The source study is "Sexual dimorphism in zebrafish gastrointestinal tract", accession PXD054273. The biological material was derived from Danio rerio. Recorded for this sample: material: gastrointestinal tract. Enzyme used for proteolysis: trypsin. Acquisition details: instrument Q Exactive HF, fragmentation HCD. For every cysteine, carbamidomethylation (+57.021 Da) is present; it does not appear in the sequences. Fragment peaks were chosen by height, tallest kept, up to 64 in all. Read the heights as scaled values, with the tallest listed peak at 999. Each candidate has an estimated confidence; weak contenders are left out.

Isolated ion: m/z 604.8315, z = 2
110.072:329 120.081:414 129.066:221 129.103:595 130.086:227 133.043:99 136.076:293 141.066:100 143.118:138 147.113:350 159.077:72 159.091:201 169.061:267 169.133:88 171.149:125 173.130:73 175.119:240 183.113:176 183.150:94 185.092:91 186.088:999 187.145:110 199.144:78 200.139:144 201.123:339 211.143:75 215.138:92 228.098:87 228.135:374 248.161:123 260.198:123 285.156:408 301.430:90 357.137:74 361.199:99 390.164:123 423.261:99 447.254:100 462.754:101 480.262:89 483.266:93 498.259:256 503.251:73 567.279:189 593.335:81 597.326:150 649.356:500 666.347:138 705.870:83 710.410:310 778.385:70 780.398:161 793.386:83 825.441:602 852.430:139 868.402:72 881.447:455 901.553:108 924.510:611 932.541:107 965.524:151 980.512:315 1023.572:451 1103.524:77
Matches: {"GQVVDLVHWR": "secure, 99%"}
Modifications: none | Formula: C55H85N17O14 | Theoretical neutral mass: 1207.6462 Da | Precursor mass error: +1.9 ppm | Bond coverage: 8 of 9 | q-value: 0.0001 | Protein match: Reticulon (rtn1a, Q6PBQ4) | Neutral mass: 1207.648 Da | Stretches of unproven order: G1-Q2
Ion assignments: 110.072 imm(H) | 159.091 imm(W) | 169.061 b2-NH3+ | 175.119 y1+ | 186.088 b2+ | 285.156 b3+ | 361.199 y2+ | 462.754 y7++ | 498.259 y3+ | 597.326 y4+ | 710.410 y5+ | 825.441 y6+ | 924.510 y7+ | 1023.572 y8+